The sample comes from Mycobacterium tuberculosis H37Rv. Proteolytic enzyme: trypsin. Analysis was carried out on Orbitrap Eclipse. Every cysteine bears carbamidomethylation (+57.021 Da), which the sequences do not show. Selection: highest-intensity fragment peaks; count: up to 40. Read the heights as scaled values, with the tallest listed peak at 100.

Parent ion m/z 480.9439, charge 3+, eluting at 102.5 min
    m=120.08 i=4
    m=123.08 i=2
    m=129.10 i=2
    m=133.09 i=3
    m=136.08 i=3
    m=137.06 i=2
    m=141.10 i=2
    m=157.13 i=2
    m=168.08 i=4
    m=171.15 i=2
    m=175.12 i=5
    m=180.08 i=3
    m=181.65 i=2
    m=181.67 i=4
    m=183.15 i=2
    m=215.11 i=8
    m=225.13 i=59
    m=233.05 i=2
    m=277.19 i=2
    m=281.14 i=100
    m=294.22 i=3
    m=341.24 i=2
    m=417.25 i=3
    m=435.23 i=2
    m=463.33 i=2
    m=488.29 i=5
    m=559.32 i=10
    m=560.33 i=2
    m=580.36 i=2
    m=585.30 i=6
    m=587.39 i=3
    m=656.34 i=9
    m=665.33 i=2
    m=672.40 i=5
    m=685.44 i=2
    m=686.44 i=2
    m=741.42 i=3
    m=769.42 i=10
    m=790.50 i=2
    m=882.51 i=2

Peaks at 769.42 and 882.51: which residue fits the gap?
They sit 113.09 apart, and that matches leucine or isoleucine (L/I) (residue mass 113.08).

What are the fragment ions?
y(1) (175.12) | y(3) (417.25) | y(4) (488.29) | y(5) (559.32) | y(6) (672.40) | b(5) (585.30) | b(6) (656.34) | b(7) (769.42) | b(8) (882.51) | b(11)-H2O^2+ (560.33) | a(7) (741.42)

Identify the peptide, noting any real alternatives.
1. REIADALLAALER: 99%

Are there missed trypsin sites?
No cut occurred after R1, so the count is 1.

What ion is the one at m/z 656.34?
At m/z 656.34: b(6), corresponding to the first 6 residues (REIADA), charge 1+.